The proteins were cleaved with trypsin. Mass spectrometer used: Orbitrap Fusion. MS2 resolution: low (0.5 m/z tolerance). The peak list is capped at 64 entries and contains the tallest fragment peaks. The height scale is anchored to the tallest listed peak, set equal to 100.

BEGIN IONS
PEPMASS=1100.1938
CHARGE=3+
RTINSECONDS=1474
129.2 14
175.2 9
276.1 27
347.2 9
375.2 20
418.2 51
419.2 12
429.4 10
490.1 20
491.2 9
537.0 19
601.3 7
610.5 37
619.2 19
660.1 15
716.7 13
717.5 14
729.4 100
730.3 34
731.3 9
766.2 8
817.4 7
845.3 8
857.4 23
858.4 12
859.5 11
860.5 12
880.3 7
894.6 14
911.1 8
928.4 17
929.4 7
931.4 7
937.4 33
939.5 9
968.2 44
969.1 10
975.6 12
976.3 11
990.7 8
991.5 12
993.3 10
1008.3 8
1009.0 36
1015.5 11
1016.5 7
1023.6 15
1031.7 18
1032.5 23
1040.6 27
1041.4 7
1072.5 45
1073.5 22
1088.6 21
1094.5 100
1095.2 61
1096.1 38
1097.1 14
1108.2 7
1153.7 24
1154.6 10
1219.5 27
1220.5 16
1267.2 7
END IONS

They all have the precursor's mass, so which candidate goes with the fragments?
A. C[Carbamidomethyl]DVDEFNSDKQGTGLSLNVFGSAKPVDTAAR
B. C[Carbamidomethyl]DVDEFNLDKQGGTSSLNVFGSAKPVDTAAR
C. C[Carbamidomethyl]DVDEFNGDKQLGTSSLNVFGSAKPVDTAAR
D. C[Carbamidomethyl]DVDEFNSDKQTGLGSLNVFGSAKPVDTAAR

B; C[Carbamidomethyl]DVDEFNLDKQGGTSSLNVFGSAKPVDTAAR.

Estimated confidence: almost certain, 99%
Interpreted peaks:
729.4,y7
1094.5,p-H2O³⁺
418.2,y4
1072.5,y11
968.2,y20²⁺
610.5,y12²⁺
730.3,y7 isotope
937.4,y27³⁺
1040.6,b19²⁺
1219.5,b10-NH3
276.1,b2
1153.7,y23²⁺
1032.5,y21²⁺
857.4,y8
1073.5,y11 isotope
375.2,b3
490.1,b4
537.0,y11²⁺
619.2,b5
928.4,y9
1220.5,b10-NH3 isotope
660.1,y13²⁺
860.5,y17²⁺
419.2,y4 isotope
858.4,y8 isotope
1015.5,y10
429.4,y8²⁺
993.3,b8
175.2,y1
939.5,y19²⁺
347.2,a3
491.2,b4 isotope
766.2,b6
911.1,y18²⁺
845.3,y25³⁺
880.3,b7
929.4,y9 isotope
1267.2,y25²⁺
1108.2,b9
1016.5,y10 isotope